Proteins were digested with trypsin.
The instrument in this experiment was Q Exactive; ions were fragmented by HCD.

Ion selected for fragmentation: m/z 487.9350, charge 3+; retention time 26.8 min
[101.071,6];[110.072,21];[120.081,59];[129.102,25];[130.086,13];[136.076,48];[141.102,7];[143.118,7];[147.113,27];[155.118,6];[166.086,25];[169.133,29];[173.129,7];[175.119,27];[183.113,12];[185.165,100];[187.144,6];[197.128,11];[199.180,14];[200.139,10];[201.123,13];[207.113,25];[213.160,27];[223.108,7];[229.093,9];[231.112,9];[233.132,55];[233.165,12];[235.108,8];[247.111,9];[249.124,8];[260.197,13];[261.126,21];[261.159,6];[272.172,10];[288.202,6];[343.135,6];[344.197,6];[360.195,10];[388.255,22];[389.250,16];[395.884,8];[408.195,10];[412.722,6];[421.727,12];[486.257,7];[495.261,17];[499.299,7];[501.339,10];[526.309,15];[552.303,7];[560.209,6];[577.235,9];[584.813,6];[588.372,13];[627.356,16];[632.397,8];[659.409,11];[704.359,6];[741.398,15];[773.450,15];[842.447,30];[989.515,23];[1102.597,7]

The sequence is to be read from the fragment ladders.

The precursor has m/z 487.9350 and charge 3+, which gives a neutral mass of 1460.783 Da.

y series, C-terminal end first, starting from the mass of water plus a proton (19.018):
y1 175.119: +156.101 = R
y2 288.202: +113.083 = L/I
y3 389.250: +101.048 = T
y4 526.309: +137.059 = H
y5 627.356: +101.047 = T
y6 741.398: +114.042 = N
y7 842.447: +101.049 = T
y8 989.515: +147.068 = F
y9 1102.597: +113.082 = L/I
Subtract the last y ion from the whole peptide (MH+): 359.19 = an unassigned stretch

Beginning at a proton (1.007), read the b ions from the N-terminus:
b2 213.160: +212.153 = a gap that may be L/I + V (this step gives no order)
b3 360.195: +147.035 = M(+15.99)

The steps fix {212.153}M[Oxidation]LFTNTHTLR, where a mass stands for residues that they leave open. Each L may be isoleucine.

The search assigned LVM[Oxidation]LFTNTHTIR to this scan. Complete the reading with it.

212.153: LV, 212.152 by calculation
The whole peptide comes to 1460.781 Da, against 1460.783 measured.

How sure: very high
Fragment annotation: {"H immonium": 110.072, "F immonium": 120.081, "y1": 175.119, "a2": 185.165, "b2": 213.160, "FT-18 internal": 231.112, "M[Oxidation]L-28 internal": 233.132, "LF-28 internal": 233.165, "VM[Oxidation] internal": 247.111, "FT internal": 249.124, "M[Oxidation]L internal": 261.126, "LF internal": 261.159, "y2": 288.202, "b3": 360.195, "y3": 389.250, "M[Oxidation]LF internal": 408.195, "y7-18(2+)": 412.722, "y7(2+)": 421.727, "y8-18(2+)": 486.257, "y8(2+)": 495.261, "y4": 526.309, "y5": 627.356, "y6": 741.398, "y7": 842.447, "y8": 989.515, "y9": 1102.597}